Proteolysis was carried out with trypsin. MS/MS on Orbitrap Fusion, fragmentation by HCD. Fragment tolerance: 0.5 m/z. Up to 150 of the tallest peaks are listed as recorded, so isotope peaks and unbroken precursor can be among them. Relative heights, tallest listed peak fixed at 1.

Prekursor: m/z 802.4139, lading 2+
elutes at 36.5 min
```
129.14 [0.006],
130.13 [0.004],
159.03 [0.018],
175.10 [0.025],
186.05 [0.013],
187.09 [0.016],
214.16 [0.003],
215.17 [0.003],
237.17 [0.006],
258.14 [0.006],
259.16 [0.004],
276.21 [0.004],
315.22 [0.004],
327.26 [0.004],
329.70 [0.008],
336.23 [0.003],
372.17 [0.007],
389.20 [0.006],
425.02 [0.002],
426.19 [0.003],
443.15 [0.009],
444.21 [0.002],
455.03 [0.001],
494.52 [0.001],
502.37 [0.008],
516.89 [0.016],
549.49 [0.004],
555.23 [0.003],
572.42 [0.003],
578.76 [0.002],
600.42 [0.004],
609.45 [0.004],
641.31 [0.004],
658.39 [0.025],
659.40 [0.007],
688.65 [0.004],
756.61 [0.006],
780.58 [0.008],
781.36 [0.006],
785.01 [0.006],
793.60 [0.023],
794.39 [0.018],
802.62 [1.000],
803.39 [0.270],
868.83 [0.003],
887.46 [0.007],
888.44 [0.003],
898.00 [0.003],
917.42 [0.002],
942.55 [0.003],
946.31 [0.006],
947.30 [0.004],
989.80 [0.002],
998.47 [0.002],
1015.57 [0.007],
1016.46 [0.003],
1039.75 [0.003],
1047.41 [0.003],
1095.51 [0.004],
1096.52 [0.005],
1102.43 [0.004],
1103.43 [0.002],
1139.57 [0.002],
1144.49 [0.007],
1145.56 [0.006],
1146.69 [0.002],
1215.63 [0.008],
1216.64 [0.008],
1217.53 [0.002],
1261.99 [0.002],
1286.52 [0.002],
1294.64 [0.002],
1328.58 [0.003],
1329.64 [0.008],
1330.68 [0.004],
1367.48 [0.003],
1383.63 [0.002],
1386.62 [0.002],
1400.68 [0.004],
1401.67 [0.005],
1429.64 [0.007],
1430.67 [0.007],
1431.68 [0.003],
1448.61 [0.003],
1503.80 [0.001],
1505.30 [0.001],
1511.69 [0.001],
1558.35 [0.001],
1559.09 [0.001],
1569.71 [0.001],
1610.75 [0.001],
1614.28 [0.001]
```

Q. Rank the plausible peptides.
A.
  SVANAEQMDRLLTR [99%]

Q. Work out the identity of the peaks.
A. 159.03 [a2]; 175.10 [y1]; 187.09 [b2]; 258.14 [b3]; 276.21 [y2]; 372.17 [b4]; 389.20 [y3]; 426.19 [b5-17]; 443.15 [b5]; 444.21 [b5 13C]; 502.37 [y4]; 516.89 [y8(2+)]; 555.23 [b6-17]; 641.31 [y5-17]; 658.39 [y5]; 659.40 [y5 13C]; 793.60 [precursor-18(2+)]; 887.46 [y7-17]; 888.44 [y7-17 13C]; 946.31 [b9]; 947.30 [b9 13C]; 1015.57 [y8-17]; 1016.46 [y8-17 13C]; 1102.43 [b10]; 1103.43 [b10 13C]; 1215.63 [b11]; 1328.58 [b12]; 1329.64 [y11-17]; 1330.68 [y11-17 13C]; 1400.68 [y12-17]; 1401.67 [a13]; 1429.64 [b13]; 1430.67 [b13 13C]

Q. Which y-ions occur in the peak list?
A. y1, y2, y3, y4, y5 and y8.

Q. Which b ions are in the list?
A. b2, b3, b4, b5, b9, b10, b11, b12 and b13.